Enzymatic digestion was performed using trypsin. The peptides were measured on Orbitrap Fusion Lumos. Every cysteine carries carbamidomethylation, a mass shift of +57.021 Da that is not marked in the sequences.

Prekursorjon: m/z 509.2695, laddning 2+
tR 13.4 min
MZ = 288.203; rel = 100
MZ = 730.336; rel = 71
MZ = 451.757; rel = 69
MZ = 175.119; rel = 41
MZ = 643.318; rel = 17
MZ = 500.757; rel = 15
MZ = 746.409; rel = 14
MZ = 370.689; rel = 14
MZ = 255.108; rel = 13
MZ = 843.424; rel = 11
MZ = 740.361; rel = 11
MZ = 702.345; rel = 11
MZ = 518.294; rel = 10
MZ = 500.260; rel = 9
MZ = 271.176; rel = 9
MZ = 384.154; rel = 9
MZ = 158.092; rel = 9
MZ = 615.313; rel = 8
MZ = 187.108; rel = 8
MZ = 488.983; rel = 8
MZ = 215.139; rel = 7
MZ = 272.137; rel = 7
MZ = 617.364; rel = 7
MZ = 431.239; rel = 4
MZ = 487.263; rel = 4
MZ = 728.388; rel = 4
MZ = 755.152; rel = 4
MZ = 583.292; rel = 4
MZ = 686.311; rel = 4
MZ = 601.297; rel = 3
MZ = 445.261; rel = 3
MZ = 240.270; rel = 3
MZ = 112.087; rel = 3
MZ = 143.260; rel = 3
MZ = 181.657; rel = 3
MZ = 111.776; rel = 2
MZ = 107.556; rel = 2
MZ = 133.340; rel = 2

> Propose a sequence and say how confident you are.
DREVTEIR, very strong

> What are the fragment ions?
112.09 imm(R-NH3); 158.09 y1-NH3+; 175.12 y1+; 255.11 b2-NH3+; 271.18 y2-NH3+; 272.14 b2+; 288.20 y2+; 384.15 b3-NH3+; 451.76 y7++; 500.26 precursor-H2O++; 500.76 precursor-NH3++; 518.29 y4+; 583.29 b5-H2O+; 601.30 b5+; 617.36 y5+; 702.35 a6+; 728.39 y6-H2O+; 730.34 b6+; 746.41 y6+; 843.42 b7+